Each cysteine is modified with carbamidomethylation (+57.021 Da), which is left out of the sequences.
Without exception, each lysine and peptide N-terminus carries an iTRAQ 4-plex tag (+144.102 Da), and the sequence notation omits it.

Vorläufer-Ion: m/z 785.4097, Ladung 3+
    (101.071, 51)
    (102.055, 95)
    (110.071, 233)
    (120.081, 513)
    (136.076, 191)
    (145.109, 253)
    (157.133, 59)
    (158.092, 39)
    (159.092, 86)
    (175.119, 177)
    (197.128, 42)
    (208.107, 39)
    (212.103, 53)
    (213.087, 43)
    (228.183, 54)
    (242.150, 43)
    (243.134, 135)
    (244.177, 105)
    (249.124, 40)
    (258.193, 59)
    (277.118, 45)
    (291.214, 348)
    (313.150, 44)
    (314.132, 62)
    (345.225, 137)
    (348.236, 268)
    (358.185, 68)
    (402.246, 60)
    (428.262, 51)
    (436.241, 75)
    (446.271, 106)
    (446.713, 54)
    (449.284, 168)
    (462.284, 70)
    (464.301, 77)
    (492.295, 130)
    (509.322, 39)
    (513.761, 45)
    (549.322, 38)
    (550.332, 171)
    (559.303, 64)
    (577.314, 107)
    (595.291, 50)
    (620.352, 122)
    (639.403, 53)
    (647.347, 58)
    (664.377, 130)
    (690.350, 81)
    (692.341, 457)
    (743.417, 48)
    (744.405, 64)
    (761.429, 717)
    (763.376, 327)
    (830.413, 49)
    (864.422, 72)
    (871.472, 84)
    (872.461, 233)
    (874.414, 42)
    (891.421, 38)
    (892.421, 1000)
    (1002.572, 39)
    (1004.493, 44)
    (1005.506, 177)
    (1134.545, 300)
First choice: VTTMDAELEFAIQPNTTGK [0.99]
Mods: only the fixed ones; Molecular formula: C97[13C]6H168N24[15N]2O34S; Theoretical neutral mass: 2353.2079 Da; Precursor error: -0.3 ppm; Explained intensity: 76%; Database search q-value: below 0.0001; Neutral mass: 2353.207 Da; Residues whose order the peaks leave open: F10-A11, I12-Q13
Annotated peaks: 892.421 (b_7); 761.429 (y_6); 120.081 (immonium F); 692.341 (b_5); 291.214 (y_1); 763.376 (b_6); 1134.545 (b_9); 348.236 (y_2); 145.109 (tag ion); 872.461 (y_7-NH3); 1005.506 (b_8); 550.332 (y_4); 449.284 (y_3); 345.225 (b_2); 243.134 (EL internal); 664.377 (y_5); 577.314 (b_4); 446.271 (b_3); 244.177 (b_1); 102.055 (immonium E); 871.472 (y_7-H2O); 436.241 (y_7-H2O 2+); 864.422 (a_7); 559.303 (b_4-H2O); 744.405 (y_6-NH3); 647.347 (y_5-NH3); 212.103 (PN internal); 101.071 (immonium Q); 428.262 (b_3-H2O); 743.417 (y_6-H2O); 277.118 (EF internal); 313.150 (PNT internal); 242.150 (IQ internal); 874.414 (b_7-H2O); 249.124 (EF-CO internal); 1002.572 (y_8); 549.322 (a_4)

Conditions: Source organism: Mus musculus. The sample: material: sperm; itraq mix: Cmtm4 knockout and wild type. The digest was prepared with trypsin. The measurements were made on Q Exactive.